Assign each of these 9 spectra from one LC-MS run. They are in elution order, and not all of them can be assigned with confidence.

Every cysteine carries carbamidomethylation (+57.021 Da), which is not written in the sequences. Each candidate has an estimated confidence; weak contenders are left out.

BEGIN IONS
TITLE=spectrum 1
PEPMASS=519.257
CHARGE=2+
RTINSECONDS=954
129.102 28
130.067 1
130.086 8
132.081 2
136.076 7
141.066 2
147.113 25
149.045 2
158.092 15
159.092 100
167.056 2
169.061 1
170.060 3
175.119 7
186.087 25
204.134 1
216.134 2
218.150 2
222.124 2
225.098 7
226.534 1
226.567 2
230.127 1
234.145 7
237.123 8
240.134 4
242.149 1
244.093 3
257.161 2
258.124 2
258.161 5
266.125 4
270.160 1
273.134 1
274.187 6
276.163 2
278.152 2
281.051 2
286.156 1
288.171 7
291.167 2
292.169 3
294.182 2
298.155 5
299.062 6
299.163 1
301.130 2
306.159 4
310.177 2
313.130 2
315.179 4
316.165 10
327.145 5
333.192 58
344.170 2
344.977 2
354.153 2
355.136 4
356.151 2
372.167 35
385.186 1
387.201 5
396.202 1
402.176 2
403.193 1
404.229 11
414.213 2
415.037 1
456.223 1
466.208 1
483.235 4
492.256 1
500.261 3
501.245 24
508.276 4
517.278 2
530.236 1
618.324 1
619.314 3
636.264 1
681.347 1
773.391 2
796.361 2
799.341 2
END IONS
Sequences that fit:
1. TYHQPTYK | 75%
Peak identities:
129.10,y(1)-H2O
130.09,y(1)-NH3
136.08,imm(Y)
147.11,y(1)
237.12,a(2)
310.18,y(2)
387.20,y(6)^2
402.18,b(3)
508.28,y(4)
530.24,b(4)
618.32,y(5)-H2O
619.31,y(5)-NH3
773.39,y(6)

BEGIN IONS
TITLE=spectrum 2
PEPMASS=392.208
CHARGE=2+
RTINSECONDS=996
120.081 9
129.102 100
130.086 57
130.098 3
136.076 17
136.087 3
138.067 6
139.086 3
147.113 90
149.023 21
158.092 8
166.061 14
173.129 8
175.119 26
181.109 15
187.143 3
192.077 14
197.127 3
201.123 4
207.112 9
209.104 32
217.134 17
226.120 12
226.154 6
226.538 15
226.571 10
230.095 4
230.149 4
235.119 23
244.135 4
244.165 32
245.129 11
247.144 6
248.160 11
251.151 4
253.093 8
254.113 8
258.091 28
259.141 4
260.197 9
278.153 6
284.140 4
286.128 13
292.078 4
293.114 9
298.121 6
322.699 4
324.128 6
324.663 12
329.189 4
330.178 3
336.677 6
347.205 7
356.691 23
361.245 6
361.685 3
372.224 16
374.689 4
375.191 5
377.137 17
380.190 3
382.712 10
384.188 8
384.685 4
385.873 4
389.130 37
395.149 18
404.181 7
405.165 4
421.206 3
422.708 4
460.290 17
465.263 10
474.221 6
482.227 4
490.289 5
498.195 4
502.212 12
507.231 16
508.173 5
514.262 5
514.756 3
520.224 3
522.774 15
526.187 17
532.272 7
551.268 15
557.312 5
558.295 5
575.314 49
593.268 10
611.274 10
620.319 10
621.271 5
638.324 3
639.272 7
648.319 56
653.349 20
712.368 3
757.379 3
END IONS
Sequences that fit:
1. AHDIATR | 98%
Peak identities:
158.09,y(1)-NH3
175.12,y(1)
181.11,a(2)
209.10,b(2)
259.14,y(2)-NH3
324.13,b(3)
329.19,y(3)-H2O
330.18,y(3)-NH3
347.21,y(3)
356.69,y(6)^2
460.29,y(4)
557.31,y(5)-H2O
558.30,y(5)-NH3
575.31,y(5)
712.37,y(6)

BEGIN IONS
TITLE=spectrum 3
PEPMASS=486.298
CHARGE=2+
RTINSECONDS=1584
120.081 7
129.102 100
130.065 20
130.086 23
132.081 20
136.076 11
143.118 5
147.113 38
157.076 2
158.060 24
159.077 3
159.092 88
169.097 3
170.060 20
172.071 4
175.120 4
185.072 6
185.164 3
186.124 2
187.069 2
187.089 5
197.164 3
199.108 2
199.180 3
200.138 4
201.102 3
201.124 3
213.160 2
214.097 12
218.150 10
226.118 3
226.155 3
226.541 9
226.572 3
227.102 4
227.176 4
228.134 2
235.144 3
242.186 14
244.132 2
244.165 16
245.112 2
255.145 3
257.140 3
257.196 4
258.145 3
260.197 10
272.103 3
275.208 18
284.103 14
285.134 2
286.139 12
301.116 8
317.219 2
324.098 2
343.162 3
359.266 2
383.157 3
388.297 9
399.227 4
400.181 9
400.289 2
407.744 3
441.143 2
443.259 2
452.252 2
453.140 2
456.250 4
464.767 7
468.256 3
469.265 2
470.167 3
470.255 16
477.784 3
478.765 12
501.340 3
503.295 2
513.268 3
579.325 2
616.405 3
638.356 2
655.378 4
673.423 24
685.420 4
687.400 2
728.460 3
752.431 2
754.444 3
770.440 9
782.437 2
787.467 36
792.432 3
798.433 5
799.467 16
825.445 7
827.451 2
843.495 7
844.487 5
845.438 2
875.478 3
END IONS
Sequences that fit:
1. KDNILAVAK | 80%
Peak identities:
129.10,y(1)-H2O
130.09,y(1)-NH3
147.11,y(1)
200.14,y(2)-H2O
201.12,y(2)-NH3
218.15,y(2)
226.12,b(2)-H2O
227.10,b(2)-NH3
244.13,b(2)
317.22,y(3)
477.78,parent-NH3^2
501.34,y(5)
638.36,b(6)-NH3
655.38,b(6)
728.46,y(7)
754.44,b(7)
843.50,y(8)

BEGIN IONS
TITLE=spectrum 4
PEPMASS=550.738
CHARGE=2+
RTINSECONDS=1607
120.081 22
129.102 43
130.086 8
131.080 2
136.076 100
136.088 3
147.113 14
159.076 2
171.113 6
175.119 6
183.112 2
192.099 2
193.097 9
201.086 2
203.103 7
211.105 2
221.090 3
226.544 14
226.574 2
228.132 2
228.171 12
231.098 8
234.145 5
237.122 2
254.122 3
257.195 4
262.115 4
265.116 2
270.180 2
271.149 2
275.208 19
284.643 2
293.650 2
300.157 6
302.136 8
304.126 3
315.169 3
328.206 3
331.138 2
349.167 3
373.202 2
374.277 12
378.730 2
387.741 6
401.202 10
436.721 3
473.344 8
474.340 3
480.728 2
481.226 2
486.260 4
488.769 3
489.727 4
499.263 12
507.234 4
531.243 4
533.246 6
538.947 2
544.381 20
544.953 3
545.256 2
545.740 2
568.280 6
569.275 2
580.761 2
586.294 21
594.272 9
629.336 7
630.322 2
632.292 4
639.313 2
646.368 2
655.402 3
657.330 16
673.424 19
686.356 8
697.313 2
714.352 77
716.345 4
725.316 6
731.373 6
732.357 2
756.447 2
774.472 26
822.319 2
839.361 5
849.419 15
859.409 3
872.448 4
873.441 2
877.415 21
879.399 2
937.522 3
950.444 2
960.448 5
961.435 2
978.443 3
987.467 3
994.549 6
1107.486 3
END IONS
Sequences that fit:
1. GGFNMSGTDSK | 90%
Peak identities:
120.08,imm(F)
129.10,y(1)-H2O
130.09,y(1)-NH3
147.11,y(1)
234.15,y(2)
254.12,y(5)^2
262.12,b(3)
349.17,y(3)
507.23,y(5)
594.27,y(6)
725.32,y(7)
822.32,y(8)-NH3
839.36,y(8)

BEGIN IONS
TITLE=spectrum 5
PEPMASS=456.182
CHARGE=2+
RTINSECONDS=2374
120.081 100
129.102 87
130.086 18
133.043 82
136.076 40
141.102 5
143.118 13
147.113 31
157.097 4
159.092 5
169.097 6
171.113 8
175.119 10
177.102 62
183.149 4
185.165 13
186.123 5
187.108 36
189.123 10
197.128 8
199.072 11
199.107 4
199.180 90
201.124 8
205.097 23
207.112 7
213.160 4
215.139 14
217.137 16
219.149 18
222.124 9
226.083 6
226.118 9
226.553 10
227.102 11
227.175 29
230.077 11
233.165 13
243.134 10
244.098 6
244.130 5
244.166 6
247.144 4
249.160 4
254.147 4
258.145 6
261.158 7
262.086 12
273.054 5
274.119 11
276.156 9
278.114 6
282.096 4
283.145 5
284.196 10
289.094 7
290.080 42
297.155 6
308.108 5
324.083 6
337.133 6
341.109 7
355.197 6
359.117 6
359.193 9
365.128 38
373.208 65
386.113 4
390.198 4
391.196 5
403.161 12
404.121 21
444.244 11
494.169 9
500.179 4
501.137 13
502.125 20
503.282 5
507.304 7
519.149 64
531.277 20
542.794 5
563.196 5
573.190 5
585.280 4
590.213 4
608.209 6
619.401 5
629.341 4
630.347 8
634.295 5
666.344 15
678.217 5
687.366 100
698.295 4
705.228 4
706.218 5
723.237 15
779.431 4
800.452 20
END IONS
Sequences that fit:
1. GFCENDVA | 40%
Peak identities:
120.08,imm(F)
133.04,imm(C(cam))
171.11,y(2)-H2O
177.10,a(2)
189.12,y(2)
205.10,b(2)
337.13,a(3)
365.13,b(3)
494.17,b(4)
608.21,b(5)
705.23,b(6)-H2O
706.22,b(6)-NH3
723.24,b(6)

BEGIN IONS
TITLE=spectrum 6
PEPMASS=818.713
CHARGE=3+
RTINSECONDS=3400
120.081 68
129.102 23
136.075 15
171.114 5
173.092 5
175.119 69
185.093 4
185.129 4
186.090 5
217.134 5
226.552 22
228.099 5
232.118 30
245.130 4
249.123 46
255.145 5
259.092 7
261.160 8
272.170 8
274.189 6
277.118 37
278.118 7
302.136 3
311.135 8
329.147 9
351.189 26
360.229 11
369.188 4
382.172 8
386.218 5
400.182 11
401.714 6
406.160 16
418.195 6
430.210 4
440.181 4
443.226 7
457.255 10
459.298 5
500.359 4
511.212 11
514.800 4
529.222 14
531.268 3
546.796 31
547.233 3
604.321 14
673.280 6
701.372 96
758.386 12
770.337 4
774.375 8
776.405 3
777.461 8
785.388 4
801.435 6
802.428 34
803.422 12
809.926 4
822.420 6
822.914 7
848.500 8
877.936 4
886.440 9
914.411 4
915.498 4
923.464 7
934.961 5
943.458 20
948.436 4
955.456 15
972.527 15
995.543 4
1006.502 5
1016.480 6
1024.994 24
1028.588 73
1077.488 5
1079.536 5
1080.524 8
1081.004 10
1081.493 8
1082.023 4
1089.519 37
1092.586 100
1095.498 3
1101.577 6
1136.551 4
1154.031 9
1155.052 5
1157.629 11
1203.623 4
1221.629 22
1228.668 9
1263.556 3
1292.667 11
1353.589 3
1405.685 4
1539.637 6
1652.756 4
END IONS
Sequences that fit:
1. FEEYNQQREEEGLTPFANPR | 99%
Peak identities:
120.08,imm(F)
136.08,imm(Y)
171.11,int GL
175.12,y(1)
217.13,int PF-CO
245.13,int PF
249.12,a(2)
255.15,y(2)-NH3
259.09,int EE
272.17,y(2)
277.12,b(2)
351.19,y(6)^2
369.19,y(3)-NH3
386.22,y(3)
401.71,y(7)^2
406.16,b(3)
430.21,int PFAN
457.26,y(4)
604.32,y(5)
701.37,y(6)
758.39,y(13)^2
785.39,y(7)-NH3
802.43,y(7)
822.42,y(14)^2
822.91,y(14)^2 13C
877.94,y(15)-NH3^2
886.44,y(15)^2
915.50,y(8)
934.96,y(16)-NH3^2
943.46,y(16)^2
972.53,y(9)
1016.48,y(17)-NH3^2
1024.99,y(17)^2
1077.49,b(8)-H2O
1080.52,y(18)-H2O^2
1081.00,y(18)-NH3^2
1089.52,y(18)^2
1095.50,b(8)
1101.58,y(10)
1154.03,y(19)^2
1353.59,b(10)
1539.64,b(12)

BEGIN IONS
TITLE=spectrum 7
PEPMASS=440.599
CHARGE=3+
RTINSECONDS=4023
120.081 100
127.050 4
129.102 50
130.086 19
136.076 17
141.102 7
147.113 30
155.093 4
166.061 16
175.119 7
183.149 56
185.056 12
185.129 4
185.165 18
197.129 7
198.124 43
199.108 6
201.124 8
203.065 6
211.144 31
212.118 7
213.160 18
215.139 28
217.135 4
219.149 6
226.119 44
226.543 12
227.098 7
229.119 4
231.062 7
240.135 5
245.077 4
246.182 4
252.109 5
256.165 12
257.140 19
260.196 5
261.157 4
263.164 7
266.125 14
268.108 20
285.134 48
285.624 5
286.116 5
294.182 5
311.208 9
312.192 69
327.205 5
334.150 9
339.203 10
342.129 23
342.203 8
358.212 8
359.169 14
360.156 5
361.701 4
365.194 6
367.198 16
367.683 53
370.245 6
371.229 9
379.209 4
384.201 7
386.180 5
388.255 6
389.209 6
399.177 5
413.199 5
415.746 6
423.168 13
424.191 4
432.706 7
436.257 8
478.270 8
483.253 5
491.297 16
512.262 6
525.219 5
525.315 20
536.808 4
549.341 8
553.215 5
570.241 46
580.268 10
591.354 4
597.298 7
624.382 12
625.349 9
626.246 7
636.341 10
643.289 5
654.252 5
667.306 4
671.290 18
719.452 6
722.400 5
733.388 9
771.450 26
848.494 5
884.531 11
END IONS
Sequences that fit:
1. GS[Dehydrated]VIPLFVHQIK | 85%
Peak identities:
120.08,imm(F)
127.05,b(2)
129.10,y(1)-H2O
130.09,y(1)-NH3
147.11,y(1)
198.12,a(3)
226.12,b(3)
260.20,y(2)
263.16,y(4)^2
311.21,a(4)
339.20,b(4)
358.21,int PLF
365.19,int VHQ
370.25,y(3)-H2O
371.23,y(3)-NH3
379.21,int HQI
384.20,int FVH
388.26,y(3)
436.26,b(5)
491.30,y(8)^2
512.26,int FVHQ
525.32,y(4)
549.34,b(6)
624.38,y(5)
722.40,int PLFVHQ
771.45,y(6)
884.53,y(7)

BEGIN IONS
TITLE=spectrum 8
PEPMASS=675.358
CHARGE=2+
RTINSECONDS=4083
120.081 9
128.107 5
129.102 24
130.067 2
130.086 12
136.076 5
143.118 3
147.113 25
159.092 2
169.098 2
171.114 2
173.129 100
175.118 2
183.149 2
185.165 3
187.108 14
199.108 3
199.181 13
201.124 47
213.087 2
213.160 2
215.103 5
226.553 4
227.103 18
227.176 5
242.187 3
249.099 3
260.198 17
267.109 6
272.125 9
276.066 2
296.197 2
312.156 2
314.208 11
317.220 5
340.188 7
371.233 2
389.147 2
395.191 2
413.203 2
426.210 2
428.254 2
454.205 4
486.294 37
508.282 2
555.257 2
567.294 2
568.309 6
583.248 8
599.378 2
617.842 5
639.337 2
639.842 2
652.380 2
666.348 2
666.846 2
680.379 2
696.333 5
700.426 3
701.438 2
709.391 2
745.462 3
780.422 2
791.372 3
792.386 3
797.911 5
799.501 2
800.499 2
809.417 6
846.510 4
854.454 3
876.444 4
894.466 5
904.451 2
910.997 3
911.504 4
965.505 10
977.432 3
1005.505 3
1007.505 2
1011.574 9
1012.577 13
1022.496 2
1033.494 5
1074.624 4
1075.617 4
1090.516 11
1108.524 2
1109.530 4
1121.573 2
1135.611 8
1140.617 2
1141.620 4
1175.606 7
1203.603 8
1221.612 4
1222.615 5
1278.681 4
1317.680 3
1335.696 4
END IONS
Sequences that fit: unidentified

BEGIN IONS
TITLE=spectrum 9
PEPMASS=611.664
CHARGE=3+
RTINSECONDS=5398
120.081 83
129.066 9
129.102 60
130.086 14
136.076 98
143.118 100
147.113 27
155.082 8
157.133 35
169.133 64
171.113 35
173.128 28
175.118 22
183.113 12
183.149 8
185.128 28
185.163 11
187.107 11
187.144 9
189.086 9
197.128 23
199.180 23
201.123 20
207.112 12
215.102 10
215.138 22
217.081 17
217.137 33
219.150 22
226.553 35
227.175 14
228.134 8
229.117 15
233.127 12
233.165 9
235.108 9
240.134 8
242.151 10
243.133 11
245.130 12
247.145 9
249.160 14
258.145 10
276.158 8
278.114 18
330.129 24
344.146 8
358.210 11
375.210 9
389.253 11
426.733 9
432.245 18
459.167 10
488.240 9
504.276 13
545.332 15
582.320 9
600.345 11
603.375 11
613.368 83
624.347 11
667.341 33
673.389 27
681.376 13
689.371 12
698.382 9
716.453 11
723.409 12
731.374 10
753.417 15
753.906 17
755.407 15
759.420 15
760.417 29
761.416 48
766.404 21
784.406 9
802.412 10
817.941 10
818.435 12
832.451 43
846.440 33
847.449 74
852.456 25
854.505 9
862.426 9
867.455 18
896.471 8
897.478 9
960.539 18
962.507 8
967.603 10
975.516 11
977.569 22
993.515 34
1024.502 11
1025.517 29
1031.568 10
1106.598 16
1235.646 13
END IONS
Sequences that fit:
1. IAGASTVMAALSSGALGVEK | 99%
Peak identities:
129.10,y(1)-H2O
130.09,y(1)-NH3
147.11,y(1)
157.13,a(2)
185.13,b(2)
242.15,b(3)
258.15,y(2)-H2O
276.16,y(2)
432.25,y(4)
545.33,y(5)
582.32,b(7)-H2O
600.35,b(7)
673.39,y(7)
731.37,b(8)
760.42,y(8)
784.41,b(9)-H2O
802.41,b(9)
847.45,y(9)
960.54,y(10)
1031.57,y(11)

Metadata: Species of origin: Fervidobacterium pennivorans DSM 9078. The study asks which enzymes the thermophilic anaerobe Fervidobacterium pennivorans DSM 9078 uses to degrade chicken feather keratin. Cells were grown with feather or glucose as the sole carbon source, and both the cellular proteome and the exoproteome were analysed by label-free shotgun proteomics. Sample conditions: strain: DSM 9078; genome: CP003260. For digestion, trypsin was used. The instrument in this experiment was Orbitrap Exploris 480.